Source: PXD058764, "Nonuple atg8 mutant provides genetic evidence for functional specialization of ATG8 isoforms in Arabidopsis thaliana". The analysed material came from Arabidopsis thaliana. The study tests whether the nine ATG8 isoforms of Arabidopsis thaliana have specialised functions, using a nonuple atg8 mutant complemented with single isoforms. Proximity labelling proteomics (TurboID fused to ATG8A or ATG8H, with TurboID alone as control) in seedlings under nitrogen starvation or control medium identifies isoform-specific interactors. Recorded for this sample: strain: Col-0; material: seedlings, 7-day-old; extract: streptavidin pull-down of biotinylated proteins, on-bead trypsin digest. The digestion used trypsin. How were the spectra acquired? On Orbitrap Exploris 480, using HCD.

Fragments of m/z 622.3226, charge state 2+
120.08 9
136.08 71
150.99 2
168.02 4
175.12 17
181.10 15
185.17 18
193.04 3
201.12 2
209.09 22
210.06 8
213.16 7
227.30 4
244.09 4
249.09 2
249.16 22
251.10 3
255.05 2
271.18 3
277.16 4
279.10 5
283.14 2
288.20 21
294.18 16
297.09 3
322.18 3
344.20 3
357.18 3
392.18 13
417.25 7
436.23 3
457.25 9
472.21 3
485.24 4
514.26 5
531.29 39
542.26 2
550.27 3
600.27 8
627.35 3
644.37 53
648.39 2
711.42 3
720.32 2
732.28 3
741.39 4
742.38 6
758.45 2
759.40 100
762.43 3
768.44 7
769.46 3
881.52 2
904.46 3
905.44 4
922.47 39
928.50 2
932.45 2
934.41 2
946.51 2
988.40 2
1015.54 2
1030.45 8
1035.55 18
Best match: [Glu->pyro-Glu]-EPLYDINELR 40%
Observed mass: 1242.631 Da
Peak labels:
120.08 9 ?
136.08 71 imm Y
150.99 2 ?
168.02 4 ?
175.12 17 y1
181.10 15 a2
185.17 18 ?
193.04 3 ?
201.12 2 ?
209.09 22 b2
210.06 8 ?
213.16 7 ?
227.30 4 ?
244.09 4 internal-NE
249.09 2 ?
249.16 22 internal-LY-CO
251.10 3 internal-YD-CO
255.05 2 ?
271.18 3 y2-NH3
277.16 4 internal-LY
279.10 5 internal-YD
283.14 2 ?
288.20 21 y2
294.18 16 a3
297.09 3 ?
322.18 3 b3
344.20 3 ?
357.18 3 internal-INE
392.18 13 internal-LYD
417.25 7 y3
436.23 3 ?
457.25 9 a4
472.21 3 internal-DINE
485.24 4 b4
514.26 5 y4-NH3
531.29 39 y4
542.26 2 ?
550.27 3 ?
600.27 8 b5
627.35 3 y5-NH3
644.37 53 y5
648.39 2 ?
711.42 3 ?
720.32 2 ?
732.28 3 ?
741.39 4 y6-H2O
742.38 6 y6-NH3
758.45 2 ?
759.40 100 y6
762.43 3 ?
768.44 7 ?
769.46 3 ?
881.52 2 ?
904.46 3 y7-H2O
905.44 4 y7-NH3
922.47 39 y7
928.50 2 ?
932.45 2 ?
934.41 2 ?
946.51 2 ?
988.40 2 ?
1015.54 2 ?
1030.45 8 ?
1035.55 18 y8